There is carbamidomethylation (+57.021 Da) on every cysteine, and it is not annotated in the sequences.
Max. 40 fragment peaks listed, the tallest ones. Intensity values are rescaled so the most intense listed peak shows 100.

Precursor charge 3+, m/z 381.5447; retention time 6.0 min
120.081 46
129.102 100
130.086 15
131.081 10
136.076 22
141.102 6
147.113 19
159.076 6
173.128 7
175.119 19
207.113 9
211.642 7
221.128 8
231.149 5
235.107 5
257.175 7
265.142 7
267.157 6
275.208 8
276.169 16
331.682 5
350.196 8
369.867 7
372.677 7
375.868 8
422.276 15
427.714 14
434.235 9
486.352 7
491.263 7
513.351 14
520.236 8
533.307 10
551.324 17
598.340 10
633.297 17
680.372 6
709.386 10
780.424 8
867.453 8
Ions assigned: F immonium (120.081), y1-H2O+ (129.102), y1-NH3+ (130.086), y1+ (147.113), y3++ (211.642), y4-H2O++ (267.157), y2+ (275.208), b2+ (276.169), p-NH3+++ (375.868), y3+ (422.276), b4+ (434.235), b5+ (491.263), y4-H2O+ (533.307), y4+ (551.324), y6+ (709.386), y7+ (780.424), y8+ (867.453)
Suggested sequence: KFSAGTEFKK (near certain)
PTMs: none
Calculated mass: 1141.6132 Da
Precursor error: -0.8 ppm
Intensity explained: 59%
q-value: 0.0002
Source protein: Plastin-3 (PLS3, A0A2B4SPX6)
Observed mass: 1141.612 Da
Residues whose order the peaks leave open: K1-F2

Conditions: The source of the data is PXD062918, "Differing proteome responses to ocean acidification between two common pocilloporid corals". Derived from Stylophora pistillata. The sample: material: whole body tissue; treatment: seawater pCO2 ~940 ppm; time: 62 days; medium: seawater at 28 C; method: Q Exactive HF, label-free. Enzyme: trypsin. Fragmented using HCD.